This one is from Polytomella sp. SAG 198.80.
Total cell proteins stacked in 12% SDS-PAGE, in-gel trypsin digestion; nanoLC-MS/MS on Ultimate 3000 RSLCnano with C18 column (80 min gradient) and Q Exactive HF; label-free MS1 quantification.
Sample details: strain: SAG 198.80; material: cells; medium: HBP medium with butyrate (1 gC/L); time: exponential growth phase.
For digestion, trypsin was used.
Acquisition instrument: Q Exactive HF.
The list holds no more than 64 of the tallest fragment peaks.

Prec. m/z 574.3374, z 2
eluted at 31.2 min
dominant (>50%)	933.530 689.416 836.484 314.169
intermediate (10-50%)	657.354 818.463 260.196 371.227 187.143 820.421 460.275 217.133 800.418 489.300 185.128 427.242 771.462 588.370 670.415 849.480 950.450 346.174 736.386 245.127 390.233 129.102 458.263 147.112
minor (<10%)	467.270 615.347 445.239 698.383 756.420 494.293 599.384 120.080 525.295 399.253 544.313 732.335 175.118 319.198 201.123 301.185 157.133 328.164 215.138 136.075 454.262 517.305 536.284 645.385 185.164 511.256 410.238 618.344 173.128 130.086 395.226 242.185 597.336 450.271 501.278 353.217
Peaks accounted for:
147.112 y1
319.198 y3
390.233 y4
489.300 y5
588.370 y6
689.416 y7
836.484 y8
933.530 y9
467.270 y9++
215.138 b2
129.102 y1-H2O
130.086 y1-NH3
201.123 y2-NH3
301.185 y3-H2O
458.263 y9-H2O++
187.143 a2
217.133 int PF-CO
245.127 int PF
328.164 int PFT-H2O
346.174 int PFT
371.227 int TVVA
445.239 int PFTV
544.313 int PFTVV
615.347 int PFTVVA
120.080 immonium F
Suggested sequence: TIPFTVVATAK
ID confidence: confident, 99%
Formula: C54H90N12O15
Precursor mass error: -4.0 ppm
Intensity explained: 53%
Cleavages seen: 8 of 10
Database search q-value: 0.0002
Measured neutral mass: 1146.660 Da
Order not shown by the fragments: T1-I2, T9-A10